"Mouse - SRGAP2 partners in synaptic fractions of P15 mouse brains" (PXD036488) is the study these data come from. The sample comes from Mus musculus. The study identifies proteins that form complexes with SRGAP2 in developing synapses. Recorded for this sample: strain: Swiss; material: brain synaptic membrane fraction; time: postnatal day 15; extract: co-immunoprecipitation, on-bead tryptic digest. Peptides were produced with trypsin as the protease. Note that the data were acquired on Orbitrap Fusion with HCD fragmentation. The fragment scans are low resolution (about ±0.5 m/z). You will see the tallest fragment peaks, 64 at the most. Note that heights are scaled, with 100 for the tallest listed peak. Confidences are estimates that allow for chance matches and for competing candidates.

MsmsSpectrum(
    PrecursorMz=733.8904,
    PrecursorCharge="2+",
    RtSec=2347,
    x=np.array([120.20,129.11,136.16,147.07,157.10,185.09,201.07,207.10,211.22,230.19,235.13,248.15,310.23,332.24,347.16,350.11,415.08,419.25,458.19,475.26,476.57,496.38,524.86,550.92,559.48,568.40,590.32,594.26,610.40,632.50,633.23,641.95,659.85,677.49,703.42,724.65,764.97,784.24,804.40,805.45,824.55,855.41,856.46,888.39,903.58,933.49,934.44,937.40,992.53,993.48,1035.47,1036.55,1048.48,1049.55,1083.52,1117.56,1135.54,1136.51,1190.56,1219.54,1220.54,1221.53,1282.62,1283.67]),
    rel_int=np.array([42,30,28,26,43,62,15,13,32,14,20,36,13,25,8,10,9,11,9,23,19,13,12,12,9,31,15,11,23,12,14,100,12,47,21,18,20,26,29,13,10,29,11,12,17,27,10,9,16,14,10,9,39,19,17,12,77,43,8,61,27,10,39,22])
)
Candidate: LAFSDETLDKVTK
How sure: 99%
Mods: none
Molecular formula: C65H107N15O23
Monoisotopic mass: 1465.7664 Da
Error: -0.1 ppm
Explained intensity: 68%
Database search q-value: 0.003
Cleavage: one end was not made by the enzyme
Order not fixed by the main ion series: none
Peaks accounted for: 120.20 Imm-F | 129.11 y1-H2O | 147.07 y1 | 157.10 a2 | 185.09 b2 | 248.15 y2 | 332.24 b3 | 347.16 y3 | 419.25 b4 | 458.19 y4-NH3 or y8-H2O++ | 475.26 y4 | 524.86 y9++ | 568.40 y10++ | 590.32 y5 | 610.40 b11++ | 641.95 y11++ | 677.49 y12++ | 703.42 y6 | 804.40 y7 | 805.45 y7 iso1 | 933.49 y8 | 934.44 y8 iso1 | 992.53 b9 | 1048.48 y9 | 1049.55 y9 iso1 | 1117.56 y10-H2O | 1135.54 y10 | 1136.51 y10 iso1 | 1219.54 b11 | 1220.54 b11 iso1 | 1282.62 y11 | 1283.67 y11 iso1